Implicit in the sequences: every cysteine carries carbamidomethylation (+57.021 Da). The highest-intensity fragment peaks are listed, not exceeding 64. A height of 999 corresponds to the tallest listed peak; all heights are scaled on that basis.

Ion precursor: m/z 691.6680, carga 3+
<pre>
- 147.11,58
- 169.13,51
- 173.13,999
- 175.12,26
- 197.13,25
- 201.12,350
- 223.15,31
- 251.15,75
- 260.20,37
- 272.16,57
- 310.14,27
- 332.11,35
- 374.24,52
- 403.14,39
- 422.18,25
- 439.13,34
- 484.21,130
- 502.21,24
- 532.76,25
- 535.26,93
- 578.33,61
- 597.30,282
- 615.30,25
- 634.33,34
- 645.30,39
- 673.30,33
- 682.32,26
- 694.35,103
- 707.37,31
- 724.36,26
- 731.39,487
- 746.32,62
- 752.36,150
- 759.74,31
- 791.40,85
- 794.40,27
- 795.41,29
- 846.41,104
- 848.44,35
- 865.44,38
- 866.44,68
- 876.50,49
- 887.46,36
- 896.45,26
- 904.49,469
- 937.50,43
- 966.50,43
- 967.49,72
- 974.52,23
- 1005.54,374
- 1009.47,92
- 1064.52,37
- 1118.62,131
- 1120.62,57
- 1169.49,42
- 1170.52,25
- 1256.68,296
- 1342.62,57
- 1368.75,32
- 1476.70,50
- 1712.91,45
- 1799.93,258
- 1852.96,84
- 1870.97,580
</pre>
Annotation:
175.12  y1+
422.18  y3+
535.26  y4+
634.33  y5+
731.39  y6+
846.41  y7+
1009.47  y8+
1476.70  y12+
484.21  b4+
597.30  b5+
694.35  b6+
791.40  b7+
904.49  b8+
1064.52  b9+
532.76  b9++
1342.62  b11+
887.46  b8-NH3+
439.13  int(CYD)
746.32  int(PPICYD)
Interpretation: DRPDLPPICYDPVLCSR (confidence 99%)
Molecular formula: C89H141N25O28S2
Cleavages seen: 12 of 16
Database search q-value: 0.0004
Source protein: Protein transport protein SEC23 (NEMVEDRAFT_v1g187740, A7SB00)
Protein positions: 47-63
Organism: Nematostella vectensis
Stretches of unproven order: D1-D4, C15-S16

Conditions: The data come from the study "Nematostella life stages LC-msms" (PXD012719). Origin (species): Nematostella vectensis. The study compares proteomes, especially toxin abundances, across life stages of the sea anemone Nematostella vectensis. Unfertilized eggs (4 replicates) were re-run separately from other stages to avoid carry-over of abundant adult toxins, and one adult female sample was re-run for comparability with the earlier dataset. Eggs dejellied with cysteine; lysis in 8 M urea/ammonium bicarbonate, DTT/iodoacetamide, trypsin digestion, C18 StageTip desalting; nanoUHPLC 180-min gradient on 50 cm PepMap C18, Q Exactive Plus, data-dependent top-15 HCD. The digestion used trypsin. The peak lists were processed by MaxQuant, which moves fragments of known charge to their 1+ m/z.